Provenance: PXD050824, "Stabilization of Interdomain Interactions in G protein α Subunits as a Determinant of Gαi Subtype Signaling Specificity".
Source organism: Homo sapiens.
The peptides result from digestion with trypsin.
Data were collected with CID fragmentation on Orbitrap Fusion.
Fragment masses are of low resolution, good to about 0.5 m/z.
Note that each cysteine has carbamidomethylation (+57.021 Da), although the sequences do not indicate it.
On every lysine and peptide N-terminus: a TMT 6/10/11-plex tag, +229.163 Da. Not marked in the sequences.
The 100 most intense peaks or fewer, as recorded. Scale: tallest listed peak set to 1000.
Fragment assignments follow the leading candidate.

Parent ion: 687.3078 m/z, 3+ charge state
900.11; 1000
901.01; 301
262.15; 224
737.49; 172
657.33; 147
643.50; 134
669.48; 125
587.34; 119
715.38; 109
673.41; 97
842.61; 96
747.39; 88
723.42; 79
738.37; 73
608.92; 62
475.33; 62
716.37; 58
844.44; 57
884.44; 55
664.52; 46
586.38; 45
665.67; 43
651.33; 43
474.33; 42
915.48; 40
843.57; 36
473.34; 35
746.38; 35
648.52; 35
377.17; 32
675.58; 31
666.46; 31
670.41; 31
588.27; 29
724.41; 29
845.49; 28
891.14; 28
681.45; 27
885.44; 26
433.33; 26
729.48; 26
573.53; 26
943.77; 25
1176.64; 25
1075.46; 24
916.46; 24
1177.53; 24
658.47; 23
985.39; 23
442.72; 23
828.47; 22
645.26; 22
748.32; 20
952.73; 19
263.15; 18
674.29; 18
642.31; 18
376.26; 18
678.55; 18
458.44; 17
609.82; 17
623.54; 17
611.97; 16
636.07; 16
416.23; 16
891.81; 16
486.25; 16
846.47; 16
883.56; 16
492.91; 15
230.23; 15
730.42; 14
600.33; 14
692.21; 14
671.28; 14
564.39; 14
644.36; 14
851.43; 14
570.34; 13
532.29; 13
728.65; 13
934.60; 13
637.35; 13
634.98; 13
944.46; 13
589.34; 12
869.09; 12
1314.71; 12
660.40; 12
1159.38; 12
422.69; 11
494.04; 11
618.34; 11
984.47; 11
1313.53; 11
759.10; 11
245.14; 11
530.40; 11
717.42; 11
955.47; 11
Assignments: {"262.15": "y2 +SR", "377.17": "y3 +N[Deamidated]", "587.34": "y5 +PI", "747.39": "y6 +C", "884.44": "y7 +H", "442.72": "y7^2", "985.39": "y8 +T", "608.92": "y10^2 +AC", "673.41": "y11^2 +E", "715.38": "b5", "844.44": "b6 +E", "915.48": "b7 +A", "1075.46": "b8 +C", "1176.64": "b9 +T", "657.33": "b10^2 +H", "737.49": "b11^2 +C", "842.61": "b13^2 +PI", "900.11": "b14^2 +N[Deamidated]", "473.34": "y4-NH3", "588.27": "y5 isotope", "716.37": "b5 isotope", "748.32": "y6 isotope", "845.49": "b6 isotope", "885.44": "y7 isotope", "916.46": "b7 isotope"}
Ranked matches: {"ANQGDEACTHCPIN[Deamidated]SR": "99%"}
Elemental formula: C78[13C]4H131N26[15N]O31S2; Mass error: -1.7 ppm; Order taken from the database: A1-D5, P12-I13, S15-R16